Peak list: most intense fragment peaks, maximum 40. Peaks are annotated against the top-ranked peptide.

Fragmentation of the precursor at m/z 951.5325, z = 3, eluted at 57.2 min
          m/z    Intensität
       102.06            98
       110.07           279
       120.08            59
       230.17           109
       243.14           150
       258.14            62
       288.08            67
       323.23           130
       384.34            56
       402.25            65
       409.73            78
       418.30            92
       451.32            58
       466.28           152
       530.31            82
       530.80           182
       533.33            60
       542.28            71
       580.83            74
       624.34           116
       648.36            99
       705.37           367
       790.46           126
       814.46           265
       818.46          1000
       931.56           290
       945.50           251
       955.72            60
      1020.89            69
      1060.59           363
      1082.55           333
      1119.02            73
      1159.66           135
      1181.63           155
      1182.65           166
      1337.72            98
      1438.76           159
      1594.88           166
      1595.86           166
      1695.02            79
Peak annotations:
402.25,y4
530.31,y5
814.46,y8
945.50,y9
1082.55,y10
1181.63,y11
1337.72,y13
1438.76,y14
1594.88,y16
418.30,b1
533.33,b2
648.36,b3
705.37,b4
818.46,b5
931.56,b6
1060.59,b7
1159.66,b8
243.14,int(LE)
258.14,int(GVT)
288.08,int(DDG)
102.06,Imm-E
110.07,Imm-H
Candidate: (tmtpro)-IDDGLLEVVGVTGVVHMGQVQGGLR
Certainty: near certain
Chemical formula: C118[13C]7H211N33[15N]2O38S | Precursor error: +7.2 ppm | Species: Mus musculus | Observed mass: 2851.576 Da | Order taken from the database: G10-V11, G13-V14, G18-V20, G22-R25

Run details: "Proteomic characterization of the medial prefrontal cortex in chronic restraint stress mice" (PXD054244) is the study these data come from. The sample derives from Mus musculus. The sample: material: medial prefrontal cortex. Proteolysis was carried out with trypsin. For these measurements the instrument was Orbitrap Fusion Lumos.